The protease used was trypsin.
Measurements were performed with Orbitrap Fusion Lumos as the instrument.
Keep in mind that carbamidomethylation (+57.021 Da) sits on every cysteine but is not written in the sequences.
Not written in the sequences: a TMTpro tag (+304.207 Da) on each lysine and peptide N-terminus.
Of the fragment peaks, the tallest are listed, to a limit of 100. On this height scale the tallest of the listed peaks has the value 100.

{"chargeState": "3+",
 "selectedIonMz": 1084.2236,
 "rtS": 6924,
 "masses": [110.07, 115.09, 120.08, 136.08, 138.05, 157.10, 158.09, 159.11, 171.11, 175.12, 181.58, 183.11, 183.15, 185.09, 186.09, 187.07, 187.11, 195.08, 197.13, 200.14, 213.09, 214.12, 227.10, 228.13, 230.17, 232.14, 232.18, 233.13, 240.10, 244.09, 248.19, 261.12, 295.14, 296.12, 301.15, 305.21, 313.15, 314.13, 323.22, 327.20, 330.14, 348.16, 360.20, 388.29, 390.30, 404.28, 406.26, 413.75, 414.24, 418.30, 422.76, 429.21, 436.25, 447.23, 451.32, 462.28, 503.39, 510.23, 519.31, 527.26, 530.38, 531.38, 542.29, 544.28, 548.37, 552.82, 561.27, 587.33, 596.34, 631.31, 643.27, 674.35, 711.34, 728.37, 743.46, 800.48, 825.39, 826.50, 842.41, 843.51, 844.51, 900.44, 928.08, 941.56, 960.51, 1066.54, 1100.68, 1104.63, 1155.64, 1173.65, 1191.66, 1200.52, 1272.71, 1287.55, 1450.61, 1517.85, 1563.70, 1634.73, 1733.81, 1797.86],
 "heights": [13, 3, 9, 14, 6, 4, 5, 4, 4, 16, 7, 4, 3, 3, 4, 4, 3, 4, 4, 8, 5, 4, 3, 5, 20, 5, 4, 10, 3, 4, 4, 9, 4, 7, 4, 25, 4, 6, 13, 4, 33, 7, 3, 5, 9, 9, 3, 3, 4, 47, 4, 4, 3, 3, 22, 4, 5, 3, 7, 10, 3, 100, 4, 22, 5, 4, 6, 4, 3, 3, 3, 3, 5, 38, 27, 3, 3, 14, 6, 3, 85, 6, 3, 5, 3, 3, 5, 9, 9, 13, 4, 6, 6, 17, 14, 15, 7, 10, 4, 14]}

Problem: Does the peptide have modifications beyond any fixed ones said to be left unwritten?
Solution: No, none.

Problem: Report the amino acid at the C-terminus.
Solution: It is arginine (R).

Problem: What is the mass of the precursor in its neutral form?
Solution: Using (m/z − 1.00728) × 3, the mass is 3249.649 Da.

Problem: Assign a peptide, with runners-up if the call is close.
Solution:
1. LIPDTPYSVNIVALYSDGEGNPSPSQGR | 99%

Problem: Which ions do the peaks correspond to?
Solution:
175.12: y(1)
232.14: y(2)
360.20: y(3)
447.23: y(4)
544.28: y(5)
631.31: y(6)
728.37: y(7)
842.41: y(8)
1200.52: y(12)
1287.55: y(13)
1450.61: y(14)
1563.70: y(15)
1634.73: y(16)
1733.81: y(17)
418.30: b(1)
531.38: b(2)
743.46: b(4)
844.51: b(5)
941.56: b(6)
1104.63: b(7)
1191.66: b(8)
1517.85: b(11)
158.09: y(1)-NH3
527.26: y(5)-NH3
711.34: y(7)-NH3
825.39: y(8)-NH3
826.50: b(5)-H2O
1173.65: b(8)-H2O
1272.71: b(9)-H2O
390.30: a(1)
503.39: a(2)
157.10: int. PS-CO
159.11: int. SV-CO
171.11: int. VA
185.09: int. PS
186.09: int. QG
187.07: int. GE
187.11: int. SV
200.14: int. NI-CO
213.09: int. PD
214.12: int. VN
228.13: int. NI
233.13: int. PY-CO
244.09: int. GEG
261.12: int. PY
295.14: int. PSQ-H2O
296.12: int. PDT-H2O
301.15: int. SVN
313.15: int. PSQ
314.13: int. PDT
327.20: int. VNI
330.14: int. PYS-H2O
348.16: int. PYS
414.24: int. SVNI
561.27: int. PYSVN
674.35: int. PYSVNI
136.08: Imm-Y
305.21: intact tag

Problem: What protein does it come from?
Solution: Collagen alpha-1(XII) chain (Col12a1, Q60847), residues 1996 to 2023.

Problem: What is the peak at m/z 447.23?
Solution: Ion: y(4). m/z: 447.23. Corresponds to the last 4 residues (SQGR), charge 1+.

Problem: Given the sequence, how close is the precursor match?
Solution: The calculated m/z comes out at 1084.2232, for an error of +0.4 ppm.

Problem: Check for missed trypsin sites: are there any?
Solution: The peptide contains none.